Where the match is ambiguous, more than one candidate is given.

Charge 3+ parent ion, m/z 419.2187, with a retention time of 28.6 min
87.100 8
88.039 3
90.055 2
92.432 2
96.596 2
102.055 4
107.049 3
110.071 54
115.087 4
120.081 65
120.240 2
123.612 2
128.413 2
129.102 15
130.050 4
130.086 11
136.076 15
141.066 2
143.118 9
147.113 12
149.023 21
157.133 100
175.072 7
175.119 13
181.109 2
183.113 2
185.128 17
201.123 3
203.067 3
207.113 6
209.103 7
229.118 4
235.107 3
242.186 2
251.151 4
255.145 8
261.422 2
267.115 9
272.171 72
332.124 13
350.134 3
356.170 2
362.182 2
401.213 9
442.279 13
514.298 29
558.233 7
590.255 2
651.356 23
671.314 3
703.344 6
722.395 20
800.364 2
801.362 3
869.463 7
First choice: ALDSFAHLEPR, 99%
Calculated mass: 1254.6357 Da | Error: -1.1 ppm | Matched intensity: 74% | Bond coverage: 8 of 10 | Species: Helicobacter pylori | Residues whose order the peaks leave open: A1-L2, D3-S4
Peak identities:
  88.039 immonium D
  102.055 immonium E
  110.071 immonium H
  120.081 immonium F
  157.133 a2
  175.072 internal DS-CO
  175.119 y1
  181.109 internal AH-CO
  185.128 b2
  201.123 internal LD-CO
  203.067 internal DS
  207.113 internal SF-CO
  209.103 internal AH
  229.118 internal LD
  235.107 internal SF
  251.151 internal HL
  255.145 y2-NH3
  272.171 y2
  332.124 internal DSF-H2O
  350.134 internal DSF
  356.170 internal FAH
  401.213 y3
  514.298 y4
  651.356 y5
  722.395 y6
  869.463 y7

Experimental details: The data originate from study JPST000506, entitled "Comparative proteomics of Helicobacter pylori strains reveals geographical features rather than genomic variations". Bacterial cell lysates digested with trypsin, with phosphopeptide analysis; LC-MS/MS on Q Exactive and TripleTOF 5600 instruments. Conditions of this sample: organism: Helicobacter pylori. Protease for the digest: trypsin.